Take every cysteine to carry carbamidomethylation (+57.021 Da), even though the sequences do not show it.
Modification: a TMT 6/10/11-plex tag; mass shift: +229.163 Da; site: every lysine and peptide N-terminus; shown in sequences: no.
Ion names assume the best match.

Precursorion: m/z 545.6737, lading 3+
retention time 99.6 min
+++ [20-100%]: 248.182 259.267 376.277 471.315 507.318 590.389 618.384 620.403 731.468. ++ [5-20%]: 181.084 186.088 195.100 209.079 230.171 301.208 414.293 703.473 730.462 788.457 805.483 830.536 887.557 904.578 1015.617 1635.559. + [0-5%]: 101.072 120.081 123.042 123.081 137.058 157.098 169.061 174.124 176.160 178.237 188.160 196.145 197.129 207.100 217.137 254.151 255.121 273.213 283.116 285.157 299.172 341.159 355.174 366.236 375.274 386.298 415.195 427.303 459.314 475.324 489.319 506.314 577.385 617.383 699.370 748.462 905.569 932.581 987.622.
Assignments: 376.277: y1+ +K, 507.318: y2+ +M, 620.403: y3+ +I, 748.462: y4+ +Q, 805.483: y5+ +G, 301.208: b1+ +A, 414.293: b2+ +I, 471.315: b3+ +G, 618.384: b4+ +F, 731.468: b5+ +L, 830.536: b6+ +V, 887.557: b7+ +G, 1015.617: b8+ +Q, 788.457: y5-NH3+, 273.213: a1+, 386.298: a2+, 590.389: a4+, 703.473: a5+, 987.622: a8+, 157.098: internal VG, 186.088: internal GQ, 285.157: internal VGQ, 299.172: internal GQI, 101.072: immonium Q, 120.081: immonium F, 230.171: whole tag
Best match: AIGFLVGQIMK - 99%
Molecular formula: C71[13C]8H133N15[15N]2O17S
Calculated monoisotopic mass: 1633.9995 Da
Backbone bonds with an ion: 10 of 10
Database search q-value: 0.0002
Protein match: Aspartyl/glutamyl-tRNA(Asn/Gln) amidotransferase subunit B (gatB, O30509)
Protein positions: 444-454
Protein's organism: Bacillus subtilis
Neutral mass: 1633.999 Da

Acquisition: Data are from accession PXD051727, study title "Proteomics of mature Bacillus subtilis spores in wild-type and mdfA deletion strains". Species of origin: Bacillus subtilis PY79. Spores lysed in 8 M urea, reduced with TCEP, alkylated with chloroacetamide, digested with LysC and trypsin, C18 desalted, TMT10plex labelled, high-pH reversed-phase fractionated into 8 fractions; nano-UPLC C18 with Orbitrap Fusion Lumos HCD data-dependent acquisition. Experimental condition: strain: PY79; material: mature spores; extract: high pH reversed-phase peptide fraction; fraction: 8. Digestion of the proteins employed trypsin.